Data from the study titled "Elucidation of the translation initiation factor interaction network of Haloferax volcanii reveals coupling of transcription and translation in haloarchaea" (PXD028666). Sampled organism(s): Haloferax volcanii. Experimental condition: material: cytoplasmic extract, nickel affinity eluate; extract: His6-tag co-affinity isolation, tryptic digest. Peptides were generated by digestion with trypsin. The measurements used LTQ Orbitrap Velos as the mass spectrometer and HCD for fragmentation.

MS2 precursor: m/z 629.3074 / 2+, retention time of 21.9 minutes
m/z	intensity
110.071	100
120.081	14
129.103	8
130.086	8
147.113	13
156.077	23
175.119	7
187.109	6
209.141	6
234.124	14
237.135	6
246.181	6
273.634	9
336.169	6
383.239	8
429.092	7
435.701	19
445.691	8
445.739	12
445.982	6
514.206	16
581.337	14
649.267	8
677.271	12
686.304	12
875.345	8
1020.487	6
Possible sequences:
#1 NFDHYPTHVK, probability 0.90
Mods: none; Theoretical neutral mass: 1256.5938 Da; Cleavages seen: 5 of 9; Measured neutral mass: 1256.600 Da; Peptide ends: one end was not made by the enzyme; Order not fixed by the main ion series: N1-H4, P6-T7
What each peak is: 110.071 [imm. H] | 120.081 [imm. F] | 129.103 [y1-H2O+] | 130.086 [y1-NH3+] | 147.113 [y1+] | 209.141 [internal HV-CO] | 234.124 [a2+] | 237.135 [internal HV] | 246.181 [y2+] | 336.169 [internal PTH] | 383.239 [y3+] | 514.206 [b4+] | 581.337 [y5+] | 677.271 [b5+]